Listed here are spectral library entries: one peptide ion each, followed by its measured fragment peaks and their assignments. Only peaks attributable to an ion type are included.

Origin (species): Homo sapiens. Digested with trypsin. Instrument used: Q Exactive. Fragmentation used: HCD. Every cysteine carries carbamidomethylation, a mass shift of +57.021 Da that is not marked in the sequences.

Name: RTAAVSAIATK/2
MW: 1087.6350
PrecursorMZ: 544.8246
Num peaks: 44
101.108 3 imm. K
129.102 61 y1-H2O
130.086 23 y1-NH3
145.097 4 internal-TA-CO
147.113 44 y1
173.092 5 internal-TA
185.128 5 internal-AI
230.150 17 y2-H2O
248.160 58 y2
284.663 9 b6-H2O(2+)
293.669 3 b6(2+)
301.186 6 y3-H2O
319.197 32 y3
320.182 25 b7-H2O(2+)
385.729 16 b8(2+)
400.229 2 b4
421.247 6 b9(2+)
432.282 7 y4
462.768 1 b10-H2O(2+)
471.302 1 a5
471.769 3 b10(2+)
499.300 7 b5
503.317 1 y5
535.818 38 prec-H2O(2+)
568.319 10 b6-H2O
586.331 9 b6
590.348 3 y6
629.371 12 a7
639.356 1 b7-H2O
640.341 5 b7-NH3
657.366 100 b7
742.455 39 a8
753.422 4 b8-NH3
760.453 1 y8
770.450 63 b8
813.491 35 a9
823.474 1 b9-H2O
824.461 2 b9-NH3
831.489 1 y9
841.486 82 b9
914.539 20 a10
924.523 8 b10-H2O
932.540 5 y10
942.534 34 b10
Reliability: near certain